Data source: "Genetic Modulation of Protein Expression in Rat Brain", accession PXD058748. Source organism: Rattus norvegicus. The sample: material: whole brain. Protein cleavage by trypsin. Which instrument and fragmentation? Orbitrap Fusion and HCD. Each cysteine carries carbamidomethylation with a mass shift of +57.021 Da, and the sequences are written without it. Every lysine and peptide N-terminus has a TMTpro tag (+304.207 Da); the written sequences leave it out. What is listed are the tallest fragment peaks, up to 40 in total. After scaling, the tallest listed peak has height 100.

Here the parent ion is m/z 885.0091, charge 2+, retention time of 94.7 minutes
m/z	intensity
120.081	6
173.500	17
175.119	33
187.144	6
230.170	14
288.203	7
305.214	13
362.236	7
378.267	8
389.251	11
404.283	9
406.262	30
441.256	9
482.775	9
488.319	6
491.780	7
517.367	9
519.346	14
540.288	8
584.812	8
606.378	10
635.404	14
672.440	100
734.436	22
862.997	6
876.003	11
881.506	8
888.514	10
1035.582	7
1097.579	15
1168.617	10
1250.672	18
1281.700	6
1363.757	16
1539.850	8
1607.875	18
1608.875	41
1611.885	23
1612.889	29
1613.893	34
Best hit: TLSQFTDALVTIR - 99%
Modified residues: only the fixed ones; Error: -1.1 ppm; Share of listed intensity explained: 57%; Bonds covered: 11 of 12; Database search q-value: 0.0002; Precursor neutral mass: 1768.004 Da; Residues whose order the peaks leave open: T6-D7
Ion assignments: imm(F) 120.081 | y1 175.119 | y2 288.203 | tag ion 305.214 | a1 378.267 | y3 389.251 | b1 406.262 | y4 488.319 | b2 519.346 | b3 606.378 | y6 672.440 | b4 734.436 | precursor-H2O^2 876.003 | b5 881.506 | y8 888.514 | y9 1035.582 | b7 1097.579 | b8 1168.617 | y11 1250.672 | b9 1281.700 | y12 1363.757